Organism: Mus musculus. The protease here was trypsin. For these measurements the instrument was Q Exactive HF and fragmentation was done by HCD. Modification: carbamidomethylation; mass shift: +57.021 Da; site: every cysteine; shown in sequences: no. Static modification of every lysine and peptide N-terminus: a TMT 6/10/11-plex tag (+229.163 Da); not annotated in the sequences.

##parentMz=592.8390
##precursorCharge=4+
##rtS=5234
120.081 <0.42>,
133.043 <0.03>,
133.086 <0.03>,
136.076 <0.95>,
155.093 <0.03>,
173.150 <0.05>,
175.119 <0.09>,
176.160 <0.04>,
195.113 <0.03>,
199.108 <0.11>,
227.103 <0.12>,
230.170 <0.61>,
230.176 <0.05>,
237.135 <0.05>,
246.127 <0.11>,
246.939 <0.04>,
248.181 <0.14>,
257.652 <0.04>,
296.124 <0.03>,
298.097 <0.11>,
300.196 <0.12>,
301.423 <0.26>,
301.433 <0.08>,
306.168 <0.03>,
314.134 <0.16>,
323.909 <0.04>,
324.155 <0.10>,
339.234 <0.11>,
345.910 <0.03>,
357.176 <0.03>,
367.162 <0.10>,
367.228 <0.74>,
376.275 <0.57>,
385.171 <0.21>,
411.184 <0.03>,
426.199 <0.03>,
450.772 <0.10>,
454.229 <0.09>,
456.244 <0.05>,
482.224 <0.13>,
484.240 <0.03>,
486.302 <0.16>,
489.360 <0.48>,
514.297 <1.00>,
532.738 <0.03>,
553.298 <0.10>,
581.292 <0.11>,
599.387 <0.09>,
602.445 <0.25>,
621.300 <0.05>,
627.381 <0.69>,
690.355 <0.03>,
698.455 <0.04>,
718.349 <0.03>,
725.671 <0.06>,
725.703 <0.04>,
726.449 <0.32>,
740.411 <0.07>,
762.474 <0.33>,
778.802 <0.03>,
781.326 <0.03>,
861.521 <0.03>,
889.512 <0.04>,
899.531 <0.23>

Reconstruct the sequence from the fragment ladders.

Taking the precursor at m/z 592.8390 with its charge of 4+, we get a neutral mass of 2367.327 Da.

y series, C-terminal end first, starting from the mass of water plus a proton (19.018):
y1 376.275: +357.257 = K(+229.16)
y2 489.360: +113.085 = L/I
y3 602.445: +113.085 = L/I
y4 762.474: +160.029 = C(+57.02)
y5 899.531: +137.057 = H
Going from the last y ion to the whole peptide (MH+): 1468.80 = an unassigned stretch

Start at 1.007 (a proton) and follow the b series from the N-terminus:
b1 367.228: +366.221 = H with the terminal +229.16
b2 514.297: +147.069 = F
b3 627.381: +113.084 = L/I
b4 726.449: +99.068 = V
b5 889.512: +163.063 = Y

The complement of y 899.531 lies 580.30 from b 889.512: an unassigned stretch

Putting the steps together: HFLVY<580.30>HCLLK. This is not a full sequence. I and L are not distinguished.

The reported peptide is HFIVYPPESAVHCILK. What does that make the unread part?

Gap 580.30 -> PPESAV (580.286)
Calculated mass 2367.318 Da; observed 2367.327 Da.

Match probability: 99%
Ion assignments: b2 514.297, imm. Y 136.076, b1 367.228, b3 627.381, whole tag 230.170, y1 376.275, y2 489.360, imm. F 120.081, y4 762.474, b4 726.449, y3 602.445, y5 899.531, int. PESA 385.171, a2 486.302, int. PES 314.134, int. PPESA 482.224, int. PE 227.103, int. PE-CO 199.108, int. HC 298.097, a1 339.234, int. PPESAV 581.292, int. PPE 324.155, a3 599.387, y11++ 740.411, int. PESAVH 621.300, int. VH 237.135, b5 889.512, a4 698.455, b2++ 257.652, int. PESAV 484.240, a5 861.521, int. PP 195.113, imm. C(cam) 133.043, int. PPES 411.184, int. PES-H2O 296.124